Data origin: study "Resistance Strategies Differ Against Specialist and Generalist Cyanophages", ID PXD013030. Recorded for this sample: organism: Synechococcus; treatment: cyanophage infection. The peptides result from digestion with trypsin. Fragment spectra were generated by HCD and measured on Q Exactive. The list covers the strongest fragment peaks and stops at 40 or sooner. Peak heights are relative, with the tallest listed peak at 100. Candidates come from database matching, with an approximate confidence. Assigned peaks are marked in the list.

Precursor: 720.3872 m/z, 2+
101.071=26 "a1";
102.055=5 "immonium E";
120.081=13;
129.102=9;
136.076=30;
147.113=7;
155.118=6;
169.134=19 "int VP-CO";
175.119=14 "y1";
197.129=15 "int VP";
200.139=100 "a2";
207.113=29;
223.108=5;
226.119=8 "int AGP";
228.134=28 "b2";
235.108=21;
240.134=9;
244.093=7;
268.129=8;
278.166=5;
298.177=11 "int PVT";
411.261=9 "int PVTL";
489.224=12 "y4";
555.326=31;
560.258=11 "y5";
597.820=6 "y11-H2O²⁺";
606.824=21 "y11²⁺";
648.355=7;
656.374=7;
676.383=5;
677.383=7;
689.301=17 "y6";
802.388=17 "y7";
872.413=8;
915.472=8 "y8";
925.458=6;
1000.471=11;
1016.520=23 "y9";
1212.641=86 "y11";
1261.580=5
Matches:
#1 (+57.02)-AVPVTLIEAGPC(+57.02)R - 70%
Observed mass: 1438.760 Da